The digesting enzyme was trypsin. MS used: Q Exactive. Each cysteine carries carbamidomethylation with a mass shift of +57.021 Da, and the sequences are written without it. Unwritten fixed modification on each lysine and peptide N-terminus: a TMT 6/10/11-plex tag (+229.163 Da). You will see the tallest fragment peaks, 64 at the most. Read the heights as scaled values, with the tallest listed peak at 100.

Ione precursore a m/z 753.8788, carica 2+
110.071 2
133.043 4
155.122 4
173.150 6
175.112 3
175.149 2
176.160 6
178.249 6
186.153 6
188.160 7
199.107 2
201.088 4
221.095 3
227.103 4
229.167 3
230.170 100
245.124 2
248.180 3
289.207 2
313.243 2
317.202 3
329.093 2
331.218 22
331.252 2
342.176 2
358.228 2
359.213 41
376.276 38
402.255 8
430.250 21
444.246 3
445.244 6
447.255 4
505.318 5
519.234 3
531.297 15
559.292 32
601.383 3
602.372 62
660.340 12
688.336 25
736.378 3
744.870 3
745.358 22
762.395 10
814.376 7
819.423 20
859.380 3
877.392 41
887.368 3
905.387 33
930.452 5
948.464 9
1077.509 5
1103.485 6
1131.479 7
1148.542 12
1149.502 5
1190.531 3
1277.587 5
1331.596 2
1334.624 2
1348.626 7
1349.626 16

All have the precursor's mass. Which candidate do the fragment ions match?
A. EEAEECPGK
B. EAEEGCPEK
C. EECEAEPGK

It is B, EAEEGCPEK. The number of matched b and y ions is 8 for A, 15 for B and 4 for C.

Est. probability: 99%
Peak labels: 133.043 Imm-C(cam) | 199.107 int. PE-CO | 201.088 int. AE | 227.103 int. PE | 230.170 whole tag | 331.218 a1 | 359.213 b1 | 376.276 y1 | 402.255 a2 | 430.250 b2 | 505.318 y2 | 531.297 a3 | 559.292 b3 | 602.372 y3 | 660.340 a4 | 688.336 b4 | 744.870 prec-H2O^2 | 745.358 b5 | 762.395 y4 | 819.423 y5 | 877.392 a6 | 887.368 b6-H2O | 905.387 b6 | 930.452 y6-H2O | 948.464 y6 | 1077.509 y7 | 1103.485 a8 | 1131.479 b8 | 1148.542 y8